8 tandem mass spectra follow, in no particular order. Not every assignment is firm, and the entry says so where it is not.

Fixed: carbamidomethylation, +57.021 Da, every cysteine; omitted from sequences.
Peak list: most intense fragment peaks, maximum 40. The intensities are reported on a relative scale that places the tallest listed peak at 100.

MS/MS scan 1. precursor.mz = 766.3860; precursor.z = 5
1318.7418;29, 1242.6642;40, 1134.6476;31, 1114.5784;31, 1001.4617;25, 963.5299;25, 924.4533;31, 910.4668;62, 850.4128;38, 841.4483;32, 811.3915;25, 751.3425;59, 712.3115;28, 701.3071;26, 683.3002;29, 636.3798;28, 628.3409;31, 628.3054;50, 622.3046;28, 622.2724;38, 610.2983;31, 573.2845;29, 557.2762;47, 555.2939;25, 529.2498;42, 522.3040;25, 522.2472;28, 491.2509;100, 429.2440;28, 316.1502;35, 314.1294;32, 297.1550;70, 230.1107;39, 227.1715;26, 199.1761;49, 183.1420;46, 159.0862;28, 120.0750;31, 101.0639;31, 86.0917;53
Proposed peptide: IISLDPSDCLQPLSMQALPAQPESLCIVEMGGTEK (prob. 0.60); other (prob. 0.40)
Fragment matches: y5 at 491.25, y6 at 622.30, y7 at 751.34, y8 at 850.41, b2 at 227.17, b8 at 841.45, b9 at 1001.46, y11-17^2+ at 610.30

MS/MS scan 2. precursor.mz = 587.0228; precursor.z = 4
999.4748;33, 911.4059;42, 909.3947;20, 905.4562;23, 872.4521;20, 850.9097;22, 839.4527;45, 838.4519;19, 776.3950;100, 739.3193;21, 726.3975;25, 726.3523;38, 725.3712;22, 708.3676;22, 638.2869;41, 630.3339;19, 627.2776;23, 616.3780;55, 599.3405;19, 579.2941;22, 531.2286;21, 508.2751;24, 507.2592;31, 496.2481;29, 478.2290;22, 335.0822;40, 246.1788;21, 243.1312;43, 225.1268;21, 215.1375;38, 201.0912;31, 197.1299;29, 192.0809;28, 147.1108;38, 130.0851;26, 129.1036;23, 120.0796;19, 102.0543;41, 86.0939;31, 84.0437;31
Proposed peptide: ELAEAMAAQHTAESECEQLVK (prob. 0.90)
Modified residues: only the fixed ones; Precursor mass error: -2.3 ppm; Explained intensity: 51%; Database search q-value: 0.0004
Fragment matches: y1 at 147.11, y2 at 246.18, y5 at 616.38, y6 at 776.40, y7 at 905.46, y15^2+ at 850.91, b2 at 243.13, y1-18 at 129.10, y1-17 at 130.09, y5-17 at 599.34, y11-18^2+ at 638.29, b2-18 at 225.13, b5-18 at 496.25, b6-18 at 627.28, a1 at 102.05, a2 at 215.14, immonium E-18 at 84.04, immonium L/I at 86.09

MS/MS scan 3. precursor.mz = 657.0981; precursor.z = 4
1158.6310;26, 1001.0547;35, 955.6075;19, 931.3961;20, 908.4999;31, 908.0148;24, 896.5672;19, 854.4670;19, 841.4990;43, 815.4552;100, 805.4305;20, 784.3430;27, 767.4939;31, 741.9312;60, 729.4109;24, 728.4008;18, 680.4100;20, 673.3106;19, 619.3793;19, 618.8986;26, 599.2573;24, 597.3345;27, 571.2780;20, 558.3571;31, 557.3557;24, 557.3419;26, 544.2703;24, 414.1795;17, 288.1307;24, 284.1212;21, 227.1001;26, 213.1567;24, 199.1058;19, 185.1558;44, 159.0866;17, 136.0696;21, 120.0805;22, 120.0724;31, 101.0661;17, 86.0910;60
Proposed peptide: IVPEGEWGQFMDALREPLPATLR (prob. 0.60); other (prob. 0.40)
Fragment matches: y5 at 557.34, y14^2+ at 815.46, b2 at 213.16, immonium F at 120.08

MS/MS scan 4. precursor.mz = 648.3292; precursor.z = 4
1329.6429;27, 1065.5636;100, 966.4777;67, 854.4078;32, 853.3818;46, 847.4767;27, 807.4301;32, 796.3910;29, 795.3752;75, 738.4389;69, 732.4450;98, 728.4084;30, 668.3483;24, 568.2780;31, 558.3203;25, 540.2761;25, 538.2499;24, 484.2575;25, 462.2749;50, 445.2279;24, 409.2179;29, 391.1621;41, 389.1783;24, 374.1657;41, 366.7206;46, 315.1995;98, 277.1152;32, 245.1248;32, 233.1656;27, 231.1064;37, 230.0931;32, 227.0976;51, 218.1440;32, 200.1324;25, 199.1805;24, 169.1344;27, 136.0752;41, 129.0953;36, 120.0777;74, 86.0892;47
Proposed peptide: (pyro)-QFASLEHGIVPVTSDCQYLFPAK (prob. 0.60); other (prob. 0.40)
Fragment matches: y3 at 315.20, y4 at 462.27, b8 at 853.38, b9 at 966.48, y5-17 at 558.32, immonium Y at 136.08

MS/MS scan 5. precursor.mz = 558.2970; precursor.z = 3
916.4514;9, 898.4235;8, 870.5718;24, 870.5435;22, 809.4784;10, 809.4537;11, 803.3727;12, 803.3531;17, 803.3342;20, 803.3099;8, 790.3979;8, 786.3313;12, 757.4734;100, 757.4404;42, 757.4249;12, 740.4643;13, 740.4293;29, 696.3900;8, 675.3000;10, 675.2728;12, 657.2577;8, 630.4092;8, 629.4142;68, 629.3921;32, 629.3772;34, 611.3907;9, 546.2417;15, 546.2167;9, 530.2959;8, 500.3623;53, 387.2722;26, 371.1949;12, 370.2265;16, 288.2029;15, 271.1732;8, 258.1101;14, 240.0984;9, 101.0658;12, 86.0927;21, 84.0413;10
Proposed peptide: GTQCVEQIQELVLR (prob. 0.99)
Modified residues: only the fixed ones; Precursor mass error: +4.6 ppm; Explained intensity: 37%; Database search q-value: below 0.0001
Fragment matches: y2 at 288.20, y3 at 387.27, y4 at 500.36, y5 at 629.39, y7 at 870.54, b5 at 546.24, b6 at 675.27, b7 at 803.33, y2-17 at 271.17, y5-18 at 611.39, y6-17 at 740.43, y6-18^2+ at 370.23, b6-18 at 657.26, b8-18 at 898.42, internal EQI at 371.19

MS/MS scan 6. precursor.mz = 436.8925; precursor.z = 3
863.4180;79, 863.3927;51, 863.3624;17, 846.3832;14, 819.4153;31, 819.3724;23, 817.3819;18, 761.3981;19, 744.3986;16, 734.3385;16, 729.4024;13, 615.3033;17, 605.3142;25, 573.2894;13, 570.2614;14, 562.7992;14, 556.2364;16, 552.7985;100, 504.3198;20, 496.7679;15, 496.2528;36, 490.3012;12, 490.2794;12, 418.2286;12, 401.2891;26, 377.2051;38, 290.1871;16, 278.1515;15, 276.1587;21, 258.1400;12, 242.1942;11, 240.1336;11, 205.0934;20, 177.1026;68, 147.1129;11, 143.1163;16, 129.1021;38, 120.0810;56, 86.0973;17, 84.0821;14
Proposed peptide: GFLKEEDLTEK (prob. 0.99)
Modified residues: none; Precursor mass error: -4.0 ppm; Explained intensity: 58%; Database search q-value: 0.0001
Fragment matches: y1 at 147.11, y2 at 276.16, y3 at 377.21, y4 at 490.28, y5 at 605.31, y7 at 863.39, y8^2+ at 496.25, y9^2+ at 552.80, b2 at 205.09, b7 at 819.37, y1-18 at 129.10, y2-18 at 258.14, y7-17 at 846.38, a2 at 177.10, a3 at 290.19, immonium K-17 at 84.08, immonium L/I at 86.10, immonium F at 120.08

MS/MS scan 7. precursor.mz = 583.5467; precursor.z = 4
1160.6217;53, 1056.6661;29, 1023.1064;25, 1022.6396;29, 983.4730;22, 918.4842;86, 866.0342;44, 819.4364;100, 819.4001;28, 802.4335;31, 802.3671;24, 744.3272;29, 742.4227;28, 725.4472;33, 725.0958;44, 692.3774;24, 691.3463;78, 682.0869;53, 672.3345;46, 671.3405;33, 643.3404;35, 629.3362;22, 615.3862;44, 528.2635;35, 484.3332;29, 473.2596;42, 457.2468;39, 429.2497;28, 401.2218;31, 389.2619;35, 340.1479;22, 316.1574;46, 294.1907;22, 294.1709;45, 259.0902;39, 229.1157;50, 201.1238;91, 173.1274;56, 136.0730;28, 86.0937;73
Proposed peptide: TVDLQDAEEAVELVQYAYFK (prob. 0.90)
Modified residues: none; Precursor mass error: +11.1 ppm; Explained intensity: 34%; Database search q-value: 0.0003
Fragment matches: y3 at 457.25, y5 at 691.35, y6 at 819.40, y7 at 918.48, y9 at 1160.62, b2 at 201.12, y6-17 at 802.37, a2 at 173.13, immonium L/I at 86.09, immonium Y at 136.07

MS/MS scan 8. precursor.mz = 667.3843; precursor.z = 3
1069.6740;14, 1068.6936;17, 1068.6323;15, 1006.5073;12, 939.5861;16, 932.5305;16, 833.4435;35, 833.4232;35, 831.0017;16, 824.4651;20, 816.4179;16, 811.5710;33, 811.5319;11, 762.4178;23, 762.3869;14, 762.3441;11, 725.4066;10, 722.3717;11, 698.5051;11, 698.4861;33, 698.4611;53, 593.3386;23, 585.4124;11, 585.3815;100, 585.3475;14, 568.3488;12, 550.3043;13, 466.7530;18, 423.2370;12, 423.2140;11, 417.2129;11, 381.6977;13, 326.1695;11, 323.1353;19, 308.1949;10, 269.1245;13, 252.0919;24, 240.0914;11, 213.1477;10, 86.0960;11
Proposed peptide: TPESPLHAVQLRWGPRR (prob. 0.60); other (prob. 0.40)
Fragment matches: y8 at 1068.63, b7 at 762.39, b7^2+ at 381.70, b8 at 833.42, b8^2+ at 417.21, b9^2+ at 466.75, immonium L/I at 86.10

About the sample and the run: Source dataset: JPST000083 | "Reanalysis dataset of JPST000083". Species: Homo sapiens. The proteins underwent trypsin digestion. Tandem mass spectra were obtained on TripleTOF 5600.